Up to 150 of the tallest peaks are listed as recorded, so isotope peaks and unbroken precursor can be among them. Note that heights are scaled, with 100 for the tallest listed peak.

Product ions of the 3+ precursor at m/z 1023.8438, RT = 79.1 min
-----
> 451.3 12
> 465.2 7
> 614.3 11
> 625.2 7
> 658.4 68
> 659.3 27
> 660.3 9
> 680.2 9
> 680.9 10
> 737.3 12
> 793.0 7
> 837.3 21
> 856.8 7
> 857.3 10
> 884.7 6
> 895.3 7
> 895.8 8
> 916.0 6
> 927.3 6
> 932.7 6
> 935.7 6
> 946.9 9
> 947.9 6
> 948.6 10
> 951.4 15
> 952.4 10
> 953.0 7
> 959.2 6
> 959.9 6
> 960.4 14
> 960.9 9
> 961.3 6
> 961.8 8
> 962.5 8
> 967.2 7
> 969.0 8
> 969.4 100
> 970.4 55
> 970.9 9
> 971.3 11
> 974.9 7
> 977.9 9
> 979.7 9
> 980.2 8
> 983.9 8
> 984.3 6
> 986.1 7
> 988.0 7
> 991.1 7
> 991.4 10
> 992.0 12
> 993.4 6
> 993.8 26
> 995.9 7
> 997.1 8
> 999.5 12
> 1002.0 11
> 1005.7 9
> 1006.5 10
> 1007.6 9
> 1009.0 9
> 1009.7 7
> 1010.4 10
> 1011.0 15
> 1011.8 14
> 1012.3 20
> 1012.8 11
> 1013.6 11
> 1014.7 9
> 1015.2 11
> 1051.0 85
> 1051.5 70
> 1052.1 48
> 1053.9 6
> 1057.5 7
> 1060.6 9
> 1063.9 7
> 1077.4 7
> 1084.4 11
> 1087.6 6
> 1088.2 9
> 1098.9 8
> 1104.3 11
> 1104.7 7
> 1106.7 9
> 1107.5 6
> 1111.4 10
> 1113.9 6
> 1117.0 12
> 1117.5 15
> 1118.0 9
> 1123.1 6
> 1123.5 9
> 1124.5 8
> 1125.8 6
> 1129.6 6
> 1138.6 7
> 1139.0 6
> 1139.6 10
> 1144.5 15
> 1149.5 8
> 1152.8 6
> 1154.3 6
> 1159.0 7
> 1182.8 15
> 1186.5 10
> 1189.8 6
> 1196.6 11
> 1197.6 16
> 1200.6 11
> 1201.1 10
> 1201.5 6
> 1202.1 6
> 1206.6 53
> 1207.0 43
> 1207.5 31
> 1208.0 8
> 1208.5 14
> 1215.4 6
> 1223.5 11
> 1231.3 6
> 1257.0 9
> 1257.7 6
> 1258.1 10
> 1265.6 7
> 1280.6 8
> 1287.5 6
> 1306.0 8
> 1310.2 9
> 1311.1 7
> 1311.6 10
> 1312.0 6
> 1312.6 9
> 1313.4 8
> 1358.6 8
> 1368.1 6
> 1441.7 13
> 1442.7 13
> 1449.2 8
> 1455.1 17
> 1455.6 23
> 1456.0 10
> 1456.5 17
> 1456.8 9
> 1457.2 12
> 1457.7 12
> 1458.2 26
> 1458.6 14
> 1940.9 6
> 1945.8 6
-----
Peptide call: [+304.2071]-C[+57.0215]C[+57.0215]PDIC[+57.0215]GIK[+304.2071]C[+57.0215]LDPVDTPSPTR
Confidence: 99%
Formula: C116[13C]14H215N31[15N]4O41S4; Calculated monoisotopic mass: 3068.5049 Da; Precursor mass error: +1.5 ppm; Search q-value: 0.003; Neutral mass: 3068.510 Da; Stretches of unproven order: P3-D4, C6-I8, K9-C10, P13-D15, P17-R21
Ion assignments:
ion	m/z
y6	658.4
y9	969.4
y10	1084.4
y11	1197.6
y13^2	895.8
y16^2	1060.6
y17^2	1117.5
y19^2	1223.5
b1	465.2
b2	625.2
b4	837.3
b8	1280.6
b11^2	993.8
b12^2	1051.0
b15^2	1206.6
b16^2	1257.0
b7-18 or b14^2	1149.5
y6+i	659.3
y9+i	970.4

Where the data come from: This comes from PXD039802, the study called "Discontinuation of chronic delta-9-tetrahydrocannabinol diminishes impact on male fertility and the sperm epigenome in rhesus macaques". Organism of origin: Macaca mulatta. Seminal fluid proteins digested on S-Trap micro with trypsin, labelled with TMTpro 18-plex in two plexes with pooled references; 2D reversed-phase fractionation (20 fractions), 140-min LC, Orbitrap Fusion SPS-MS3. Sample details: run type: fraction series; material: seminal fluid; mixed conditions: pre-THC, moderate THC, heavy THC and post-discontinuation samples plus pooled reference. The protease used was trypsin. Mass spectrometer used: Orbitrap Fusion. Expect fragment mass errors of up to 0.5 m/z.